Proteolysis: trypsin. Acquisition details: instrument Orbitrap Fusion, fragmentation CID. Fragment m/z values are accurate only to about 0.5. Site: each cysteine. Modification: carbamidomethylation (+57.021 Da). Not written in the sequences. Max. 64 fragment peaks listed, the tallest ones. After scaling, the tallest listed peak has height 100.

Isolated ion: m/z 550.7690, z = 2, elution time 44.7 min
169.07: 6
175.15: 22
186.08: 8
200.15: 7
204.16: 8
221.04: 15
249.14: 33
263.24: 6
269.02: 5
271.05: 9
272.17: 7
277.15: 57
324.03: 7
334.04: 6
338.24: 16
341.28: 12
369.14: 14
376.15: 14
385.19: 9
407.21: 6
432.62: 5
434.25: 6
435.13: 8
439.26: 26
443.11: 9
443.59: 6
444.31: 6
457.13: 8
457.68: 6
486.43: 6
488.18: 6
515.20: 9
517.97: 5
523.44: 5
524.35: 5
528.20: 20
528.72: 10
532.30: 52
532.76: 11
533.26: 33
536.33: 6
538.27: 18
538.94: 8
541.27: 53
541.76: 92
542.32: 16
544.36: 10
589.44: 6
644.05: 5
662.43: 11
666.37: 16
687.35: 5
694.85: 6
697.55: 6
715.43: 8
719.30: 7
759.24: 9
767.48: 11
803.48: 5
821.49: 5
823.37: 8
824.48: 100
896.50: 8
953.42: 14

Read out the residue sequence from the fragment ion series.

Taking the precursor at m/z 550.7690 with its charge of 2+, we get a neutral mass of 1099.523 Da.

Series: y; read from: C-terminus; start: water plus a proton (19.018):
y1 175.15: +156.13 = R
y2 338.24: +163.09 = Y
y3 439.26: +101.02 = T
y4 538.27: +99.01 = V
y5 666.37: +128.10 = K/Q
y6 767.48: +101.11 = T
y7 824.48: +57.00 = G
y8 953.42: +128.94 = E
From the end of the y ladder to the whole peptide (MH+): 147.11 = F

From a start of one proton (1.007), the b ions read from the N-terminal end:
b2 277.15: +276.14 = possibly E + F, or E + M(+15.99), or L/I + Y
b4 435.13: +157.98 = possibly A + S, or G + T
b6 662.43: +227.30 = possibly A + R, or K/Q + V, or L/I + N
Beyond the last b ion, up to the whole peptide (MH+, less water): 420.09 = a gap that this step does not resolve

Peptide matched to the spectrum: FEGTQVTYR, computed mass 1099.530 Da. The masses do not tell K from Q, so that choice is not read from the ladders.

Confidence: 99%
Ion assignments:
175.15	y1
249.14	a2
277.15	b2
338.24	y2
407.21	a4
435.13	b4
439.26	y3
538.27	y4
541.76	precursor-H2O^2
662.43	b6
666.37	y5
767.48	y6
824.48	y7
953.42	y8